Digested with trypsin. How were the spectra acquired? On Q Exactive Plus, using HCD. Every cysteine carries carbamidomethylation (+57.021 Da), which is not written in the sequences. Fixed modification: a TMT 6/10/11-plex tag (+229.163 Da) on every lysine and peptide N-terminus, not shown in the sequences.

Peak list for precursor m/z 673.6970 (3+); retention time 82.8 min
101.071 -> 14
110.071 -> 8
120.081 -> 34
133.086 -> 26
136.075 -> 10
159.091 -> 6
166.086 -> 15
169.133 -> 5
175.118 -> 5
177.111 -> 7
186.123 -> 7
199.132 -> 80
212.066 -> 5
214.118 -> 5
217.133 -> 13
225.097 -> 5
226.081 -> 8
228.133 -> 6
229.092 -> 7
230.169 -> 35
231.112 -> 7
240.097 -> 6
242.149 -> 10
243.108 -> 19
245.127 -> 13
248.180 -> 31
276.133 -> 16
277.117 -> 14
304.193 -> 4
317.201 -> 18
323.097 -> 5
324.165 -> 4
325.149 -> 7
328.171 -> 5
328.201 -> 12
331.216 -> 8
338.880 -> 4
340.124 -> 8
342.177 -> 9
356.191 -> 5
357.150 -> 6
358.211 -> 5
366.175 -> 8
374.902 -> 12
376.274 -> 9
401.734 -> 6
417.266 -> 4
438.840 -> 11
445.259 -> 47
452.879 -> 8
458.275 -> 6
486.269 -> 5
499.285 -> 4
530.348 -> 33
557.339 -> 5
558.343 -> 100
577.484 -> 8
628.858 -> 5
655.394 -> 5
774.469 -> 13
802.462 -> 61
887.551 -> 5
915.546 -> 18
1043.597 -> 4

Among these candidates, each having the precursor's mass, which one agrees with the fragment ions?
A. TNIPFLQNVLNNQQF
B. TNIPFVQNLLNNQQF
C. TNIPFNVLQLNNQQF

Answer: A (TNIPFLQNVLNNQQF). For the b and y ions, the match counts are 8 for A, 6 for B and 6 for C.

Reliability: 0.99
Peak annotations: 101.071: imm Q, 120.081: imm F, 166.086: y1+, 230.169: intact tag, 276.133: y2-H2O+, 277.117: y2-NH3+, 331.216: b1+, 342.177: internal QNV, 356.191: internal LQN, 357.150: internal NNQ, 358.211: internal IPF, 417.266: a2+, 445.259: b2+, 486.269: internal PFLQ, 530.348: a3+, 558.343: b3+, 655.394: b4+, 774.469: a5+, 802.462: b5+, 887.551: a6+, 915.546: b6+, 1043.597: b7+